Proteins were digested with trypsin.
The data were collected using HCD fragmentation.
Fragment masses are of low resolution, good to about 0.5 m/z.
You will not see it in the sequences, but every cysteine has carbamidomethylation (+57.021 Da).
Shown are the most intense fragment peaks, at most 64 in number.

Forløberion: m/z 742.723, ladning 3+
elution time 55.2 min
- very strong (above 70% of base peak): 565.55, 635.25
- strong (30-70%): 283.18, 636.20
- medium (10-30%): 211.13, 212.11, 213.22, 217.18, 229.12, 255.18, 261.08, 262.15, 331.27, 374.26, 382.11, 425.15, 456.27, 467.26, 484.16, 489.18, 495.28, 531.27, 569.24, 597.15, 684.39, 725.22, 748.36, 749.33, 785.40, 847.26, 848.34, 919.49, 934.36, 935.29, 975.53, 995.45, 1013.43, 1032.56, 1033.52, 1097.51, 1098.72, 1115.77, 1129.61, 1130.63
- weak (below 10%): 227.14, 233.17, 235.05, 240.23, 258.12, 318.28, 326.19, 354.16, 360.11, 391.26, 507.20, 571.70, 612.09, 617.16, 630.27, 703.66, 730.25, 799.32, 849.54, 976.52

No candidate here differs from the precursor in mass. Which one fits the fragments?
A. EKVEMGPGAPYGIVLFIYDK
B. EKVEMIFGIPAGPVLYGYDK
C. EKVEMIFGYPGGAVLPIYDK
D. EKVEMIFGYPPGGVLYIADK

C (EKVEMIFGYPGGAVLPIYDK). How many b and y ions does each candidate match? 6 for A, 10 for B, 20 for C and 13 for D.

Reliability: 99%
Labelled peaks:
m/z 258.12: b2
m/z 262.15: y2
m/z 318.28: y5++
m/z 425.15: y3
m/z 565.55: y11++
m/z 617.16: b5
m/z 635.25: y5
m/z 636.20: y5 isotope
m/z 730.25: b6
m/z 748.36: y6
m/z 934.36: b8
m/z 975.53: y9
m/z 976.52: y9 isotope
m/z 1032.56: y10
m/z 1097.51: b9
m/z 1129.61: y11
m/z 1130.63: y11 isotope